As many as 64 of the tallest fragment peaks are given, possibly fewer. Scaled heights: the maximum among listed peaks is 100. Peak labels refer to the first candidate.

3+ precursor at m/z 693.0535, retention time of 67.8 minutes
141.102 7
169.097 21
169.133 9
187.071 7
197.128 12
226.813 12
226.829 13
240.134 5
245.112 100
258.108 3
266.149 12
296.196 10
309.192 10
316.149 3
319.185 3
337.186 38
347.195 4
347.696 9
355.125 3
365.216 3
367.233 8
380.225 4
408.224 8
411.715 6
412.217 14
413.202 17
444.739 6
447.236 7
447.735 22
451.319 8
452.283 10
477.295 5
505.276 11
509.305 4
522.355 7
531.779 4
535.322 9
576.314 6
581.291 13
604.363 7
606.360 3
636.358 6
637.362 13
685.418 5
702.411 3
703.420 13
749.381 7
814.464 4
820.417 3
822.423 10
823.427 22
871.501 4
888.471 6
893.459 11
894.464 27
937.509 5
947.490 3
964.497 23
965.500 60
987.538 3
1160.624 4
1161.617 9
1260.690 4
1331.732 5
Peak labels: y1 at 451.319, b2 at 477.295, y2 at 522.355, y3 at 685.418, b4 at 702.411, y4 at 814.464, b6 at 888.471, b7 at 987.538
What it could be: {"[TMTpro]-ATPQGEVLYEYAK[TMTpro]": "90%"}
Modifications: a TMTpro tag on the N-terminus and a TMTpro tag on K13
Elemental formula: C83[13C]14H151N17[15N]4O28
Precursor mass error: -0.1 ppm
Matched intensity: 6%
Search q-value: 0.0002
Precursor neutral mass: 2076.139 Da

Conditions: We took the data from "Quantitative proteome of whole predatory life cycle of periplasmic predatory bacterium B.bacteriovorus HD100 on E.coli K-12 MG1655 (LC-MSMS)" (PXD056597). The sample derives from Bdellovibrio bacteriovorus HD100. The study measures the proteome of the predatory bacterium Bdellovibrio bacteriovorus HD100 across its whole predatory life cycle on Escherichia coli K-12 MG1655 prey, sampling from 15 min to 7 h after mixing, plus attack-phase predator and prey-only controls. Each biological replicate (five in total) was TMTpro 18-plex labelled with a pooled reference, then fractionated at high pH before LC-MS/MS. The sample: strain: HD100 and K-12 MG1655; material: cell pellet; genotype: wild type; medium: Ca/HEPES buffer. Proteins were subjected to digestion with trypsin. Spectrometer: Orbitrap Fusion Lumos.